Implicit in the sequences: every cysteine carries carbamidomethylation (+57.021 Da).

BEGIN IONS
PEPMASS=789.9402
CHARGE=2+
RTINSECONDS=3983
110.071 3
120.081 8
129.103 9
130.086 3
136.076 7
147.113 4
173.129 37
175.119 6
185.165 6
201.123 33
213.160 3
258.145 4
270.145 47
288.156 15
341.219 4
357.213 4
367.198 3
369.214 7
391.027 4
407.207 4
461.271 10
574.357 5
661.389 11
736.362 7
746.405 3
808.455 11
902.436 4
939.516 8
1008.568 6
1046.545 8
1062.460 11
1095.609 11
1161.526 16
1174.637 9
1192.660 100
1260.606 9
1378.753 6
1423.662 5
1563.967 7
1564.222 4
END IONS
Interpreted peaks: 147.113 y1, 461.271 y4, 574.357 y5, 661.389 y6, 808.455 y7, 1008.568 y9, 1095.609 y10, 1192.660 y11, 1378.753 y13, 201.123 b2, 288.156 b3, 129.103 y1-H2O, 130.086 y1-NH3, 357.213 y3-NH3, 1174.637 y11-H2O, 270.145 b3-H2O, 369.214 b4-H2O, 173.129 a2, 120.081 imm(F)
Rank 1: TVSVPSSLFSLSNIK
Assignment confidence: high
Next best: nothing close
Mods: none
Molecular formula: C71H119N17O23
Calculated mass: 1577.8665 Da
Intensity explained: 73%
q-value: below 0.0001
From protein: Outer membrane lipoprotein-sorting protein (FUT82_03765, A0A0B7GWM1)
Position in protein: 217-231
Observed mass: 1577.866 Da
Order not fixed by the main ion series: T1-V2, S7-L8, S12-I14

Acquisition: Recorded for this sample: organism: Treponema phagedenis; material: cell pellet. The peptides come from proteins digested with trypsin. The measurements were made on Q Exactive.